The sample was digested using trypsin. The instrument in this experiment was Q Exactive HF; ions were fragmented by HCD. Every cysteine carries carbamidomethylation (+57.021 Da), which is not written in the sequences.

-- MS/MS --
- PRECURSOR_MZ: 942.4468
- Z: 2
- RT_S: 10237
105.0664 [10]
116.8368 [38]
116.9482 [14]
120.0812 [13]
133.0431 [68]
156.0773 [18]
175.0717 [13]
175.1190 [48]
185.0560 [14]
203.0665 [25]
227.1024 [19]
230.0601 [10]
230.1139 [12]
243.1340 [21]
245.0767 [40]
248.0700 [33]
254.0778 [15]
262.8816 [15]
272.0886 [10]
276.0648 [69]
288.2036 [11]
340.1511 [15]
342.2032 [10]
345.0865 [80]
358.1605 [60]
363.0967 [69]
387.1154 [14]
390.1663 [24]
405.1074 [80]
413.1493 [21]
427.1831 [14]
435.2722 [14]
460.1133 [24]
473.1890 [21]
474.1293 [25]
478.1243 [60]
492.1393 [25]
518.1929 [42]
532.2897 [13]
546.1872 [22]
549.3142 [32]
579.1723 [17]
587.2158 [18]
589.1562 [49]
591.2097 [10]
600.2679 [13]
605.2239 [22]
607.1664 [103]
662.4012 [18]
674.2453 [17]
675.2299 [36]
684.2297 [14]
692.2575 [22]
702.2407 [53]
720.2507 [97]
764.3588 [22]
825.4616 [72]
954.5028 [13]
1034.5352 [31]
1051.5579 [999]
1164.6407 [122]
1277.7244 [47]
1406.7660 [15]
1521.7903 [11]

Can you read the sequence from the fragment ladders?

The neutral mass of the precursor (m/z 942.4468, 2+) is 1882.879 Da.

From a start of water plus a proton (19.018), the y ions read from the C-terminal end:
y1 175.1190: +156.1012 = R
y2 288.2036: +113.0846 = L/I
y3 435.2722: +147.0686 = F
y4 549.3142: +114.0420 = N
y5 662.4012: +113.0870 = L/I
y6 825.4616: +163.0604 = Y
y7 954.5028: +129.0412 = E
y8 1051.5579: +97.0551 = P
y9 1164.6407: +113.0828 = L/I
y10 1277.7244: +113.0837 = L/I
y11 1406.7660: +129.0416 = E
y12 1521.7903: +115.0243 = D
The last y ion falls 362.10 short of MH+, which corresponds to a stretch that the mass alone does not identify

Reading the b ions from the N-terminus, with a proton (1.007) as the start:
b2 203.0665: +202.0592 = maybe A + M, or D + S; order not shown
b3 363.0967: +160.0302 = C(+57.02)
b4 478.1243: +115.0276 = D
b5 607.1664: +129.0421 = E
b6 720.2507: +113.0843 = L/I

Partial sequence: [gap 202.0592]CDELLPEYLNFLR. Each L may be isoleucine.

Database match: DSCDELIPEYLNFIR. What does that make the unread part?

DS accounts for the 202.0592 gap (calc. 202.059).
The whole peptide comes to 1882.877 Da, against 1882.879 measured.

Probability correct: 0.99
Annotated peaks: {"175.1190": "y1 +R", "288.2036": "y2 +I", "435.2722": "y3 +F", "549.3142": "y4 +N", "662.4012": "y5 +L", "825.4616": "y6 +Y", "954.5028": "y7 +E", "1051.5579": "y8 +P", "1164.6407": "y9 +I", "1277.7244": "y10 +L", "1406.7660": "y11 +E", "1521.7903": "y12 +D", "203.0665": "b2 +DS", "363.0967": "b3 +C", "478.1243": "b4 +D", "607.1664": "b5 +E", "720.2507": "b6 +L", "532.2897": "y4-NH3", "1034.5352": "y8-NH3", "185.0560": "b2-H2O", "345.0865": "b3-H2O", "460.1133": "b4-H2O", "589.1562": "b5-H2O", "702.2407": "b6-H2O", "175.0717": "a2", "579.1723": "a5", "692.2575": "a6", "227.1024": "internal-PE", "230.0601": "internal-SC-H2O", "243.1340": "internal-EL", "245.0767": "internal-DE", "248.0700": "internal-SC", "276.0648": "internal-CD", "340.1511": "internal-DEL-H2O", "358.1605": "internal-DEL", "390.1663": "internal-PEY", "405.1074": "internal-CDE", "492.1393": "internal-SCDE", "518.1929": "internal-CDEL", "764.3588": "internal-PEYLNF", "120.0812": "F immonium", "133.0431": "C(cam) immonium"}